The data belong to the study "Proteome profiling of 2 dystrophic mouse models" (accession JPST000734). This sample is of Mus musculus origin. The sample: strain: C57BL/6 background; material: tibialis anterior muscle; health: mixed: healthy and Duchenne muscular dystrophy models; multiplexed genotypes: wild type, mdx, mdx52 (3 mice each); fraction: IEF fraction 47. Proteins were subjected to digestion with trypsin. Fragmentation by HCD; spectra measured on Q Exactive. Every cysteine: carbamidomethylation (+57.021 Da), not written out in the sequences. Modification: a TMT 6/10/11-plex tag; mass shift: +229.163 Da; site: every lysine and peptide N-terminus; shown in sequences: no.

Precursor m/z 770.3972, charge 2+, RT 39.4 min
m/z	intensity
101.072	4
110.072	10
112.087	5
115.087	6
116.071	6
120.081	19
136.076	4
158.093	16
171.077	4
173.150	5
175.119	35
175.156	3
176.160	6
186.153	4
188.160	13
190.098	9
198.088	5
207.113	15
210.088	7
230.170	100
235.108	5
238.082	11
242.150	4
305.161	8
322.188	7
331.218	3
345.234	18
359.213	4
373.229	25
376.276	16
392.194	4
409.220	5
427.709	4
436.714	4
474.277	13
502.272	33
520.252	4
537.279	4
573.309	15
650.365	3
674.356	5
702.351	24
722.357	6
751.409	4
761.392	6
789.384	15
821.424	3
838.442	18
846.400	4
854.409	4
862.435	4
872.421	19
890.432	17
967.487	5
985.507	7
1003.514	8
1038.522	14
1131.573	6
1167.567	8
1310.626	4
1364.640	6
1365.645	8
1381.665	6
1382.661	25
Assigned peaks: 175.119 = y1 +R; 322.188 = y2 +F; 409.220 = y3 +S; 537.279 = y4 +Q; 650.365 = y5 +L; 751.409 = y6 +T; 838.442 = y7 +S; 967.487 = y8 +E; 1038.522 = y9 +A; 1167.567 = y10 +E; 373.229 = b1 +E(+14.02); 502.272 = b2 +E; 573.309 = b3 +A; 702.351 = b4 +E; 789.384 = b5 +S; 890.432 = b6 +T; 1003.514 = b7 +L; 1131.573 = b8 +Q; 158.093 = y1-NH3; 305.161 = y2-NH3; 392.194 = y3-NH3; 520.252 = y4-NH3; 821.424 = y7-NH3; 872.421 = b6-H2O; 985.507 = b7-H2O; 345.234 = a1; 474.277 = a2; 674.356 = a4; 862.435 = a6; 761.392 = precursor-H2O++; 207.113 = internal-SF-CO; 235.108 = internal-SF; 242.150 = internal-LQ; 101.072 = imm. Q; 112.087 = imm. R-NH3; 120.081 = imm. F; 230.170 = whole tag
Match: E(+14.02)EAESTLQSFR
Match confidence: high
Modifications: methylation on E1
Formula: C63[13C]4H107N16[15N]O24
Calculated mass: 1538.7779 Da
Precursor error: +1.2 ppm
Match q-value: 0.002
Protein match: Vimentin (Vim, P20152)